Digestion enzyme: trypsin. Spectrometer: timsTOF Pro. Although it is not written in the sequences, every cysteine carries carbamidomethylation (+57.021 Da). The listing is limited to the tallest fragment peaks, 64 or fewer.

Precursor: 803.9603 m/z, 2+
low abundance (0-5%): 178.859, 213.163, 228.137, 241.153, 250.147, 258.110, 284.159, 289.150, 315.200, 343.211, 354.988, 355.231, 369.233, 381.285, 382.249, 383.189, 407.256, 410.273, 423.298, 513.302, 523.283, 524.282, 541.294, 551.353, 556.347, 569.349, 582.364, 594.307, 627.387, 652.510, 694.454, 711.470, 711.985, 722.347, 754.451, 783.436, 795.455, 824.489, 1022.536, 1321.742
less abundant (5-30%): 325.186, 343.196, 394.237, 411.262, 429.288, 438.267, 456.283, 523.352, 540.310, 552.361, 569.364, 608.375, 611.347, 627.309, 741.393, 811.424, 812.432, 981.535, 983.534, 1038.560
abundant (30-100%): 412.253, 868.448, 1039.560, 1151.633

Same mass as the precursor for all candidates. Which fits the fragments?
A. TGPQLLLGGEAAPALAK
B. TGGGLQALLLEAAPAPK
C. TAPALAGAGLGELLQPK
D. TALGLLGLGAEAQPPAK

Candidate D. b and y ions with a match: 0 for A, 2 for B, 1 for C and 13 for D.

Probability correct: 99%
Interpreted peaks:
- y3, 315.200
- b4-H2O, 325.186
- b4, 343.196
- int ALGL, 355.231
- y4, 412.253
- b5-H2O, 438.267
- b5, 456.283
- y5-NH3, 523.283
- y5, 540.310
- b6-H2O, 551.353
- b6, 569.364
- b7-H2O, 608.375
- y6, 611.347
- prec-NH3 2+, 795.455
- y8, 811.424
- y9, 868.448
- y10, 981.535
- y11, 1038.560
- y11 iso1, 1039.560
- y12, 1151.633
- y14, 1321.742